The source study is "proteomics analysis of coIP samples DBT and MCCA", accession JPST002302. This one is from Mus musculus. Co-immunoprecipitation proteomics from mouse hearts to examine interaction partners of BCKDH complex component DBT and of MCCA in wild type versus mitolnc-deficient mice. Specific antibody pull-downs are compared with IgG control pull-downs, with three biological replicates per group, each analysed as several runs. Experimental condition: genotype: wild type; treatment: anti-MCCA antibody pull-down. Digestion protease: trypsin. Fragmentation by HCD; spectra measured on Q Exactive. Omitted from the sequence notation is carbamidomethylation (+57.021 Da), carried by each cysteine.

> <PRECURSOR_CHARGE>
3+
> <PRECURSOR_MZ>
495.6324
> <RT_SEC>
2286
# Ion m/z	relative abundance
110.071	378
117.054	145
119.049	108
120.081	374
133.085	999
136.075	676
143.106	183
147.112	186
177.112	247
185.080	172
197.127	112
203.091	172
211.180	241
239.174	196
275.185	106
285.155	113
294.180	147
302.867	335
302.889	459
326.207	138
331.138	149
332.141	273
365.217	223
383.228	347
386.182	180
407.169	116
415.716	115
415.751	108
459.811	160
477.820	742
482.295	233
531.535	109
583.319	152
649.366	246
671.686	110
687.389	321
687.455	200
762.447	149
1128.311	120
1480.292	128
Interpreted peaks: 120.081 is imm F, 147.112 is y1, 211.180 is a2, 239.174 is b2, 285.155 is LGN internal, 294.180 is y2, 326.207 is b3, 365.217 is y3, 383.228 is b4, 482.295 is b5, 649.366 is y6, 762.447 is y7
Sequence: [Delta:H(2)C(2)]-VISGVLQLGNIAFK, 0.90
PTMs: an acetaldehyde adduct on the N-terminus | Explained intensity: 27% | From protein: Myosin-9 (Myh9, Q8VDD5) | Protein positions: 342-355 | Protein's organism: Mus musculus | Neutral mass: 1483.875 Da | Order taken from the database: V1-I2, L6-Q7, G9-I11